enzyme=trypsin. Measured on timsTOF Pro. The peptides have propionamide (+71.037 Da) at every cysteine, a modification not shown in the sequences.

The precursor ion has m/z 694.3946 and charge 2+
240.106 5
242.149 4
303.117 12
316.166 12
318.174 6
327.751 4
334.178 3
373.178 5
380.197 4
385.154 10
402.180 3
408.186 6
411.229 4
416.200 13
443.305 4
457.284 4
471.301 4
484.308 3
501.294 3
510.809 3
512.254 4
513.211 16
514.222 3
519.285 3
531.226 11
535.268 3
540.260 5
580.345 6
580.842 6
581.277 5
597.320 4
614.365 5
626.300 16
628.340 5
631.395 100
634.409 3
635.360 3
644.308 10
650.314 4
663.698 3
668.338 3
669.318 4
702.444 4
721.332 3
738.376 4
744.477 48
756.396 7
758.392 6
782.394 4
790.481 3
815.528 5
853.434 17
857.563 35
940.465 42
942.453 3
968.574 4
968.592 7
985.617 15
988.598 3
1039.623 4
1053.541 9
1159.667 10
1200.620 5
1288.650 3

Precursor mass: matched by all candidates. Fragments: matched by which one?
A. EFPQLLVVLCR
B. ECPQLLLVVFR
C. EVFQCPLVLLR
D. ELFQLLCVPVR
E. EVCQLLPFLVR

The answer is E, EVCQLLPFLVR. Matched b and y fragment ions: 1 for A, 0 for B, 2 for C, 0 for D and 8 for E.

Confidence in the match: 99%
Peak identities:
  242.149 internal-QL
  385.154 b3-H2O
  402.180 internal-VCQ
  416.200 internal-CQL
  457.284 internal-PFLV
  471.301 internal-LLPF
  513.211 b4-H2O
  531.226 b4
  580.345 y9++
  580.842 y9++ M+1
  614.365 y5-NH3
  626.300 b5-H2O
  631.395 y5
  644.308 b5
  744.477 y6
  857.563 y7
  968.592 y8-NH3
  985.617 y8
  1159.667 y9